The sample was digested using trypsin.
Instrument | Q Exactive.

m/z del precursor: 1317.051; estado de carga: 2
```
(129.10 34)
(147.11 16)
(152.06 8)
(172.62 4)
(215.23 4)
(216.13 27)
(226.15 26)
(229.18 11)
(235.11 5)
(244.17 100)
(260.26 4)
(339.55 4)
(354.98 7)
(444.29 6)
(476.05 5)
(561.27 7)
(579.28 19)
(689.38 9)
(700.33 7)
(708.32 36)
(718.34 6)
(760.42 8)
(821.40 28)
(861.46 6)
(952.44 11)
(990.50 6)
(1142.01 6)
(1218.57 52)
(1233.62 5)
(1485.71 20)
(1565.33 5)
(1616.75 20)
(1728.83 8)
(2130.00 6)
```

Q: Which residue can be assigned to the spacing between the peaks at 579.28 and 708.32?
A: Gap of 129.04 observed, consistent with residue mass 129.04 for glutamate (E).

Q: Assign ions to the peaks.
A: y2+ at 244.17, b6+ at 708.32, y1-H2O+ at 129.10, b7+ at 821.40, internal SK at 216.13, y2-H2O+ at 226.15, b5+ at 579.28, y1+ at 147.11, b8+ at 952.44, y7+ at 689.38, y8+ at 760.42, b5-H2O+ at 561.27, y4+ at 444.29, y10+ at 990.50, y9+ at 861.46, b2+ at 235.11

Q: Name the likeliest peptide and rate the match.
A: SFSKEELMS(+79.97)S(+79.97)DLEETAGSTSIPK
Estimated probability: 98%

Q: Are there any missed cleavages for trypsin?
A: Count: 1. Location: after K4.